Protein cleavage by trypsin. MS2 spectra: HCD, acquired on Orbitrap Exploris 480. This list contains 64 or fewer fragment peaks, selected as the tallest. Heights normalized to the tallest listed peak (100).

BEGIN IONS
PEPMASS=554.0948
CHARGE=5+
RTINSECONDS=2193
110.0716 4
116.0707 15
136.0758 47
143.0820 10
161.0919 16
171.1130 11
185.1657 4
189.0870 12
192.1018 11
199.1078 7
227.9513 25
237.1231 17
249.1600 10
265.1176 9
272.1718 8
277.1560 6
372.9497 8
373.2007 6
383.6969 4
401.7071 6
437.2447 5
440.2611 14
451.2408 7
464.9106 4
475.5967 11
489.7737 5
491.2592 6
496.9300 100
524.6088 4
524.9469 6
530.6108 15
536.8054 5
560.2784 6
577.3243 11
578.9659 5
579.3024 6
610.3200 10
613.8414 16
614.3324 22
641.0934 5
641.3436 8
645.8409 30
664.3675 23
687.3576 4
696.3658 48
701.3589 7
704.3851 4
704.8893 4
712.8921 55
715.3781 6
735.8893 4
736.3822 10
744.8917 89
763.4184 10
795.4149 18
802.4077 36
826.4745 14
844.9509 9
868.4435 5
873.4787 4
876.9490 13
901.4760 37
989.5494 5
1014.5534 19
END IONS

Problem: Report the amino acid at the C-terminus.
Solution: Arginine (R).

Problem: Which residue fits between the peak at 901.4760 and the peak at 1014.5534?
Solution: A difference of 113.0774 is observed; it matches leucine or isoleucine (L/I), residue mass 113.0841.

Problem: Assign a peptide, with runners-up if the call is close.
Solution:
- STSQRIEVLYTPTAM[Oxidation]IRPEPAHPR	0.99

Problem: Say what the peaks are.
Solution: Imm-H at 110.0716, Imm-Y at 136.0758, a2 at 161.0919, TP-CO internal at 171.1130, b2 at 189.0870, TP internal at 199.1078, YT-CO internal at 237.1231, LY-CO internal at 249.1600, YT internal at 265.1176, y2 at 272.1718, LY internal at 277.1560, b7 2+ at 401.7071, b8 2+ at 451.2408, y13 3+ at 496.9300, y14 3+ at 530.6108, y9 2+ at 536.8054, b5 at 560.2784, y5 at 577.3243, y10 2+ at 610.3200, y11-CH4SO 2+ at 613.8414, y11 2+ at 645.8409, y12-CH4SO 2+ at 664.3675, y12-H2O 2+ at 687.3576, y12 2+ at 696.3658, y13-CH4SO 2+ at 712.8921, y13-H2O 2+ at 735.8893, y13 2+ at 744.8917, y14-CH4SO 2+ at 763.4184, y14 2+ at 795.4149, b7 at 802.4077, y15-CH4SO 2+ at 844.9509, a8 at 873.4787, y15 2+ at 876.9490, b8 at 901.4760, b9 at 1014.5534

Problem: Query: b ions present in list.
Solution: b2, b5, b7, b8 and b9.

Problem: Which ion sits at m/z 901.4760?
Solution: The identity of the m/z 901.4760 peak is b8: the first 8 residues (STSQRIEV), charge 1+.